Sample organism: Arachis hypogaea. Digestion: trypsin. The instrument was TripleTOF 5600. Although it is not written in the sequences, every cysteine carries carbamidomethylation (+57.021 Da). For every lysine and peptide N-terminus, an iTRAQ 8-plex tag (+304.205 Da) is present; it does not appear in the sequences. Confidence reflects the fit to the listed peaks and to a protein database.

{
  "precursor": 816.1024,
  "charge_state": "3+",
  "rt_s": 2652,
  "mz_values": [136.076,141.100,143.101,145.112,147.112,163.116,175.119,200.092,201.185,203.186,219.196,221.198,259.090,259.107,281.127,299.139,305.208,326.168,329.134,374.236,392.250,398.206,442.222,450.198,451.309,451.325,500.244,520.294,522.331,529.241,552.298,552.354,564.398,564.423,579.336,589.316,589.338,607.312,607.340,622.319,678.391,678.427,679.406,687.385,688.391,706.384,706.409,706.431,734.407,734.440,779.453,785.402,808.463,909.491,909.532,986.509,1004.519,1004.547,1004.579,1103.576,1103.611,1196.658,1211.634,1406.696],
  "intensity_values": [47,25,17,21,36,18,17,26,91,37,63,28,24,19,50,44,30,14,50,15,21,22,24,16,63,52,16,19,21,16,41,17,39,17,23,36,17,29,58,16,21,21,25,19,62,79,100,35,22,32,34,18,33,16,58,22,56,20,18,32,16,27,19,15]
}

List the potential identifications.
SQSVPSNVFSSLTEDLK (prob. 99%)

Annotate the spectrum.
706.409 -> b4, 688.391 -> b4-H2O, 909.532 -> y5, 607.340 -> b3, 1004.519 -> b7, 451.325 -> y1, 281.127 -> internal PSN-H2O, 299.139 -> internal PSN, 564.398 -> y2, 589.316 -> b3-H2O, 808.463 -> y4, 1196.658 -> y8, 579.336 -> a3, 986.509 -> b7-H2O, 398.206 -> internal VPSN, 392.250 -> b1, 520.294 -> b2, 1004.579 -> y6-H2O, 1103.611 -> b8, 1406.696 -> b11-H2O

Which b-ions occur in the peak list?
b1, b2, b3, b4, b7 and b8.

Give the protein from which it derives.
ubiquitinyl hydrolase 1 (Ahy_A05g021852, A0A444YX62), residues 212 to 228.

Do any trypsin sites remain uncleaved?
There are none.